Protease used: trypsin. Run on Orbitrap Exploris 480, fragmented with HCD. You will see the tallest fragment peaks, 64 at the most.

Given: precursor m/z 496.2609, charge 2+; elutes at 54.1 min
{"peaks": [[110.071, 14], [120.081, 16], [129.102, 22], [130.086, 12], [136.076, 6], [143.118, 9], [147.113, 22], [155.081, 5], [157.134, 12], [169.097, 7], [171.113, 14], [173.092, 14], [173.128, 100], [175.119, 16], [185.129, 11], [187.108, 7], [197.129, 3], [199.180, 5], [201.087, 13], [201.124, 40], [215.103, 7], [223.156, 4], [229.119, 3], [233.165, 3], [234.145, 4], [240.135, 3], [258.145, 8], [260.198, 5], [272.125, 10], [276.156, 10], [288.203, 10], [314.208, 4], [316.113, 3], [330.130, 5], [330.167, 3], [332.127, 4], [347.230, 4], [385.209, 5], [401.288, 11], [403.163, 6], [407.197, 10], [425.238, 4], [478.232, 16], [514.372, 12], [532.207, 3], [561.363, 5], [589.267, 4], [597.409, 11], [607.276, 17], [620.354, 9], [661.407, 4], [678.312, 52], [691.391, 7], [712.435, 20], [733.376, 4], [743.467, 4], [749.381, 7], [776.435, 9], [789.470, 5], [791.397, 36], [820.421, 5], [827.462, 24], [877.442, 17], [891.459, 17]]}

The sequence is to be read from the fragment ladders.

The precursor has m/z 496.2609 and charge 2+, which gives a neutral mass of 990.507 Da.

y series | from C-terminus | start H2O + H+ (19.018):
y1 147.113: +128.095 = K
y2 276.156: +129.043 = E
y3 407.197: +131.041 = M
y4 478.232: +71.035 = A
y5 607.276: +129.044 = E
y6 678.312: +71.036 = A
y7 791.397: +113.085 = L/I
Mass difference, last y ion to MH+: 200.12 = a gap consistent with L/I + S, or T + V

b series (read from the N-terminus; start 1.007, a proton):
b2 201.124: +200.117 = a gap consistent with L/I + S, or T + V
b3 314.208: +113.084 = L/I

These singly charged ions give only part of the sequence: <gap 200.117>LAEAMEK. L is written for L/I.

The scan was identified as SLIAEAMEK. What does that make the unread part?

200.117: SL, 200.116 by calculation
Peptide mass: 990.506 Da (calculated).

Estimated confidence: high
What each peak is:
| m/z | ion |
|---|---|
| 129.10 | y1-H2O |
| 130.09 | y1-NH3 |
| 147.11 | y1 |
| 157.13 | IA-CO internal |
| 173.09 | AE-CO internal |
| 173.13 | a2 |
| 185.13 | IA internal |
| 201.09 | AE internal |
| 201.12 | b2 |
| 258.15 | y2-H2O |
| 272.13 | AEA internal |
| 276.16 | y2 |
| 314.21 | b3 |
| 332.13 | EAM internal |
| 385.21 | IAEA internal |
| 403.16 | AEAM internal |
| 407.20 | y3 |
| 478.23 | y4 |
| 589.27 | y5-H2O |
| 607.28 | y5 |
| 678.31 | y6 |
| 791.40 | y7 |